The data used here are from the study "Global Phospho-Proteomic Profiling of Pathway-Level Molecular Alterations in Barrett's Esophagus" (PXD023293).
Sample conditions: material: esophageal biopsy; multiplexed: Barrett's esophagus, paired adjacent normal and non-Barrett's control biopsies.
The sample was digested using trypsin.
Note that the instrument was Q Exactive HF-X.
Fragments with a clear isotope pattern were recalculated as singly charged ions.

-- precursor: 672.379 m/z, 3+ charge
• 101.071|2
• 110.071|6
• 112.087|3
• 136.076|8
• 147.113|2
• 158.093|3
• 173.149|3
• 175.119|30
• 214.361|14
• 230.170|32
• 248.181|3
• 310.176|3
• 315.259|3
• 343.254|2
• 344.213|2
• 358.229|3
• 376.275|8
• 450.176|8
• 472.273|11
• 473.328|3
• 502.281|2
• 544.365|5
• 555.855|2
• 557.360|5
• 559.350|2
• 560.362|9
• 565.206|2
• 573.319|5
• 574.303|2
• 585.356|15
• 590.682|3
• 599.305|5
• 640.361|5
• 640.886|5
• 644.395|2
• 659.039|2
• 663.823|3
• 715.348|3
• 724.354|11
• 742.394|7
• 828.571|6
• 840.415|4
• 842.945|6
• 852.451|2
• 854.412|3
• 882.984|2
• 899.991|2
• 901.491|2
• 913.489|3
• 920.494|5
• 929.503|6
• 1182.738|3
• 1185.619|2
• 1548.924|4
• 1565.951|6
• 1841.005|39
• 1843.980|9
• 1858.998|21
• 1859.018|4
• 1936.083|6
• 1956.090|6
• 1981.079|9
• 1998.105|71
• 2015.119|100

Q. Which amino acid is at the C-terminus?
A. It is arginine (R).

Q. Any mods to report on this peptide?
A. Yes. Present: a TMT 6/10/11-plex tag on the N-terminus, a TMT 6/10/11-plex tag on K3 and carbamidomethylation on C11.

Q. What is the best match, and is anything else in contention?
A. (tmt)-LQK(tmt)PNAAIRDC(cam)DR (near certain)

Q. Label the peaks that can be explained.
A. imm Q at 101.071, imm R-NH3 at 112.087, y1-NH3 at 158.093, y1 at 175.119, whole tag at 230.170, a1 at 315.259, b1 at 343.254, y3 at 450.176, b6++ at 555.855, y4 at 565.206, b3 at 828.571, b10-NH3 at 1548.924, b10 at 1565.951, b12 at 1841.005, precursor at 2015.119

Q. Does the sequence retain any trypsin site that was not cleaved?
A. 1 missed: after R9.

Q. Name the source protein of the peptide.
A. Putative protein FAM10A4 (ST13P4, Q8IZP2), residues 157 to 169; number of other genes with the same peptide: 1.

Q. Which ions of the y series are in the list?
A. y1, y3 and y4.

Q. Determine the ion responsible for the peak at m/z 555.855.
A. mz=555.855; ion=b6++; description=the first 6 residues (LQKPNA), charge 2+